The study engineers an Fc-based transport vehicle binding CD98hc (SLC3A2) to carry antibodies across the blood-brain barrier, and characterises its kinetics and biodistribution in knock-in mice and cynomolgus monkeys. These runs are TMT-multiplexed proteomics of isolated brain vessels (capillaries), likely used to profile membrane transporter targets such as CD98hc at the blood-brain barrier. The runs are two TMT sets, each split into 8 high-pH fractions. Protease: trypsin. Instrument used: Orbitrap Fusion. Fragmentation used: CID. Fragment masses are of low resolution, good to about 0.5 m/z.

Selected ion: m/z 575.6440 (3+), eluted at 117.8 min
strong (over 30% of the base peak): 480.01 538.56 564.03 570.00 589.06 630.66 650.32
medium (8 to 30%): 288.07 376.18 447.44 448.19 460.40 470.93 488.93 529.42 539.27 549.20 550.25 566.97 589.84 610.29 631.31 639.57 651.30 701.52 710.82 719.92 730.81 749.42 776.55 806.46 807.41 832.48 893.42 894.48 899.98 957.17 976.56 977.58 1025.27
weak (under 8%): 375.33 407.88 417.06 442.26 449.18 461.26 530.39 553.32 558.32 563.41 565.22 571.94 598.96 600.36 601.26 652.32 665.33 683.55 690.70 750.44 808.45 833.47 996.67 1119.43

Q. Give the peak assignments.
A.
288.07: y2
448.19: y3
549.20: y4
650.32: y5
749.42: y6
375.33: y6++
806.46: y7
893.42: y8
447.44: y8++
563.41: y10++
598.96: y11++
442.26: b2
529.42: b3
600.36: b4
701.52: b5
832.48: b6
460.40: b7++
976.56: b8
488.93: b8++
538.56: b9++
589.06: b10++
639.57: b11++
480.01: b8-H2O++
630.66: b11-H2O++
570.00: p-H2O+++
449.18: y3 isotope
651.30: y5 isotope
750.44: y6 isotope
833.47: b6 isotope

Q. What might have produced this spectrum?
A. [TMT6plex]-LVSATMSGVTTC[Carbamidomethyl]LR, 0.99